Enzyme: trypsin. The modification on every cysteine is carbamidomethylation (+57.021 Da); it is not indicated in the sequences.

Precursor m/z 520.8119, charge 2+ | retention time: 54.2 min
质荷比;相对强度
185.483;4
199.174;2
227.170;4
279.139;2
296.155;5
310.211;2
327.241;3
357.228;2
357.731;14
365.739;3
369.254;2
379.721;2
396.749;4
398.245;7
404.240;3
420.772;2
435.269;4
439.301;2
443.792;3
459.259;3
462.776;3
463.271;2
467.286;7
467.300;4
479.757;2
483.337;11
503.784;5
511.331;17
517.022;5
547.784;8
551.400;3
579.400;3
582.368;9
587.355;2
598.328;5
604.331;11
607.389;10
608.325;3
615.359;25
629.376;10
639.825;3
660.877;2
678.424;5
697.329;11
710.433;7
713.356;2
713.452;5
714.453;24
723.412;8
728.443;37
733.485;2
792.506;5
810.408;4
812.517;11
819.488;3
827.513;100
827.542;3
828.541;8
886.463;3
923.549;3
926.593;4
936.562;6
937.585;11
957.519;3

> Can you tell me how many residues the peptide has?
10 residues in total.

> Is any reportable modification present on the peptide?
No modifications to list.

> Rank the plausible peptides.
{"NVVLRPSGAK": "almost certain"}

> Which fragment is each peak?
459.259 (y5); 615.359 (y6); 728.443 (y7); 827.513 (y8); 582.368 (b5); 598.328 (y6-NH3); 710.433 (y7-H2O)

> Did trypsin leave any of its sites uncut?
No site was missed.

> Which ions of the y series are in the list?
y5, y6, y7 and y8.

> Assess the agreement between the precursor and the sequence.
Against the calculated m/z of 520.8142, the error is -4.4 ppm.